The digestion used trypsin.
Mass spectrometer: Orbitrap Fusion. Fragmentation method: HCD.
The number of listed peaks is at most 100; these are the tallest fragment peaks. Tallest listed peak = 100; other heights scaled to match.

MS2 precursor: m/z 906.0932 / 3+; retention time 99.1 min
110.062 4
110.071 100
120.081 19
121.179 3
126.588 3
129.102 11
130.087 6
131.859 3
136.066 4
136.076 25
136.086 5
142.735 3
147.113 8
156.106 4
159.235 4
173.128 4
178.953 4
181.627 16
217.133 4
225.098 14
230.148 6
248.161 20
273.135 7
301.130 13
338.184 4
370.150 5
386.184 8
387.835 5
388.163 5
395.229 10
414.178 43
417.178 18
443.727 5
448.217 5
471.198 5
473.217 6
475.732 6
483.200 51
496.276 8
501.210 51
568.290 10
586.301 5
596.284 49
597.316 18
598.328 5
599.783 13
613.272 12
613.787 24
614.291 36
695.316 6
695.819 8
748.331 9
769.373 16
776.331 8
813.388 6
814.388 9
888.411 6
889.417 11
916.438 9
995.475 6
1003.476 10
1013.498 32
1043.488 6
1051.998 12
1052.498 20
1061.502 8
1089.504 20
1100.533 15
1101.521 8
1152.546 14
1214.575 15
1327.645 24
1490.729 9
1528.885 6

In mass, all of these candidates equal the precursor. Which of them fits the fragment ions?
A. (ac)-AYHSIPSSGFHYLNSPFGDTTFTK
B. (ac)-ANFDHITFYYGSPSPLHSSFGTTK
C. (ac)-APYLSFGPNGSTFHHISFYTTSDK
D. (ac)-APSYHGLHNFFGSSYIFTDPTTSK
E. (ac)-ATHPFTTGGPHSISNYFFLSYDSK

Option: A; peptide: (ac)-AYHSIPSSGFHYLNSPFGDTTFTK.

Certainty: 99%
What each peak is:
110.071: immonium H
501.210: b4
483.200: b4-H2O
596.284: b5-H2O
414.178: b3
614.291: b5
1013.498: y9
136.076: immonium Y
1327.645: y12
613.787: b11^2+
248.161: y2
1089.504: b10
1052.498: y19^2+ iso1
120.081: immonium F
597.316: y5
417.178: int PFGD
769.373: y7
1214.575: y11
1100.533: y10
225.098: int HS
301.130: int YH
613.272: int PSSGFH
1051.998: y19^2+
129.102: y1-H2O
395.229: y3
1003.476: y18^2+
814.388: y14^2+
1490.729: y13
916.438: y8
1061.502: a10
147.113: y1
695.819: b12^2+ iso1
496.276: y4
386.184: a3
273.135: int YH-CO
695.316: b12^2+
130.087: y1-NH3
473.217: a4
1043.488: y19-NH3^2+
995.475: y9-H2O
230.148: y2-H2O
586.301: a5
388.163: int YHS
370.150: int YHS-H2O
338.184: int HSI